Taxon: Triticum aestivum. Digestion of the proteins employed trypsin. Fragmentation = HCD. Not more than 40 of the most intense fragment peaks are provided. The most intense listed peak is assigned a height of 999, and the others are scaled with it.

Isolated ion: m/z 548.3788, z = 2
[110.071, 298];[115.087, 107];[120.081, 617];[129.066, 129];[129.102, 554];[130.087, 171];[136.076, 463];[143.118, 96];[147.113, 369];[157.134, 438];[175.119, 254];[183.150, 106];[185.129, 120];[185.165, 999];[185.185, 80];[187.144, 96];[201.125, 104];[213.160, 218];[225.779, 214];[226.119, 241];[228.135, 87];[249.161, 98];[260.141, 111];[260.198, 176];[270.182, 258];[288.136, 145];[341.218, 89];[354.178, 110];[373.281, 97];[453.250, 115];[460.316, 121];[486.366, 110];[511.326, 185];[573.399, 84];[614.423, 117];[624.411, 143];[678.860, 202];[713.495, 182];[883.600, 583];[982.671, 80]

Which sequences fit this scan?
IVGLVQLLLK
Posterior probability: 99%
Lower-ranked matches: nothing close

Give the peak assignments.
185.165	a2
883.600	y8
129.102	y1-H2O
147.113	y1
270.182	b3
213.160	b2
713.495	y6
260.198	y2
130.087	y1-NH3
614.423	y5
486.366	y4
373.281	y3
341.218	int. LVQ
982.671	y9

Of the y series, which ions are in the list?
y1, y2, y3, y4, y5, y6, y8 and y9.

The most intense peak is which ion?
For m/z 185.165, the assignment is a2: the first 2 residues (IV), charge 1+, minus CO.

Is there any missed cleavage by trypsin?
Missed cleavages: none.

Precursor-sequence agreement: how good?
The calculated value is m/z 548.3786, and the resulting error is +0.3 ppm.